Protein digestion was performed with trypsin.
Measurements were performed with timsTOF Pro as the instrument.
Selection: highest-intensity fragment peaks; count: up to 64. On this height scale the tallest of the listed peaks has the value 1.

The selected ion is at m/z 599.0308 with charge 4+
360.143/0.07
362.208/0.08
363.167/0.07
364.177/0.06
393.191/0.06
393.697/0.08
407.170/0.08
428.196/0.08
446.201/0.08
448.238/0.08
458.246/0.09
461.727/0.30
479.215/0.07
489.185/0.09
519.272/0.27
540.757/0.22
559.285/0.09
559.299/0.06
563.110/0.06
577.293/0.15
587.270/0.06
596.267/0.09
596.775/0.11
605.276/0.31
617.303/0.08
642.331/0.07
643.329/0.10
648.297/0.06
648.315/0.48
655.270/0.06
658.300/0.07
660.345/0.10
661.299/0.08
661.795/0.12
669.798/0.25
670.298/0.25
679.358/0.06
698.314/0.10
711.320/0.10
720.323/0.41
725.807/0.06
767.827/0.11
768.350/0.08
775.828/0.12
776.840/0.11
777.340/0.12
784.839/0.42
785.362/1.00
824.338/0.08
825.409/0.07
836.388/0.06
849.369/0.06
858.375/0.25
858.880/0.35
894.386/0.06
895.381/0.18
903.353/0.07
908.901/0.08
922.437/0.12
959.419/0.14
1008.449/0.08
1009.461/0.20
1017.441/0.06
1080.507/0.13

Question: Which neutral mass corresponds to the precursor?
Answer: 2392.094 Da, i.e. (m/z − 1.00728) × 4.

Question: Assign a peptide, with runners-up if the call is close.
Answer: TLFNTTFETEEASHHEAC[+71.0371]VR (99%)

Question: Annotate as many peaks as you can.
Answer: 360.14 internal ETE | 362.21 b3 | 363.17 internal FNT | 393.19 y6²⁺ | 448.24 y3 | 458.25 b4-H2O | 461.73 y7²⁺ | 479.22 internal TTFE | 489.19 internal ETEE | 519.27 y4 | 540.76 y9²⁺ | 559.29 b5-H2O | 577.29 b5 | 596.27 y10-H2O²⁺ | 596.78 y10-H2O²⁺ iso1 | 605.28 y10²⁺ | 648.32 y5 | 660.35 b6-H2O | 669.80 y11²⁺ | 670.30 y11²⁺ iso1 | 711.32 y12-H2O²⁺ | 720.32 y12²⁺ | 768.35 y6-NH3 | 775.83 y13-H2O²⁺ | 784.84 y13²⁺ | 785.36 y6 | 825.41 b7 | 849.37 y14-H2O²⁺ | 858.38 y14²⁺ | 858.88 y14²⁺ iso1 | 908.90 y15²⁺ | 922.44 y7 | 959.42 y16²⁺ | 1009.46 y8 | 1080.51 y9